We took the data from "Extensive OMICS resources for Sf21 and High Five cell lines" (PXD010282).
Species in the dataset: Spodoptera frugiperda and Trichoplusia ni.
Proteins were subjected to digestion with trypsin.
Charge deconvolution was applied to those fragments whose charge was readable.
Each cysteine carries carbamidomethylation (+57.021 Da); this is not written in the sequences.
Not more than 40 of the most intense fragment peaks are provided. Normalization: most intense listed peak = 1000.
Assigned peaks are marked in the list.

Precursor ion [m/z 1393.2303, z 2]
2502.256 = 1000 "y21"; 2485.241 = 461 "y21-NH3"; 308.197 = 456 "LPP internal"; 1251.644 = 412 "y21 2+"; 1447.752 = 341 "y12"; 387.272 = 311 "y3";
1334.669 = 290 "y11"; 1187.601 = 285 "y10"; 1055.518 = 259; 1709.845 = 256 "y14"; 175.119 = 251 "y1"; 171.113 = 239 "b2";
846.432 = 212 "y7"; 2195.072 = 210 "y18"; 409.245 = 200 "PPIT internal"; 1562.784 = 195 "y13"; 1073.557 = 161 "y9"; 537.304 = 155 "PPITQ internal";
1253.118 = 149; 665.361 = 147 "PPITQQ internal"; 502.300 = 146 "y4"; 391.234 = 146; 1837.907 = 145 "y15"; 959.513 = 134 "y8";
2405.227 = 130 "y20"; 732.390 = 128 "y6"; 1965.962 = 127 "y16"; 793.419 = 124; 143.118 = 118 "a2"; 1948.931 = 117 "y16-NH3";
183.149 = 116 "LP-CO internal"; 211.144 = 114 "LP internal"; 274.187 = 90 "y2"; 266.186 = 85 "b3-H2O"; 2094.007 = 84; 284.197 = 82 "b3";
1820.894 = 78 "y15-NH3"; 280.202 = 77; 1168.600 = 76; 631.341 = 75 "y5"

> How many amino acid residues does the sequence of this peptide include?
It has 24 residues.

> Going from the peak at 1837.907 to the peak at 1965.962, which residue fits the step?
With a residue mass of 128.059, glutamine (Q) matches the gap of 128.055.

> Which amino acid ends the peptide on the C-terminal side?
Arginine (R).

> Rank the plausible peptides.
AVLPPITQQQFDLFNNLNTEDIVR
Assignment confidence: very strong, 99%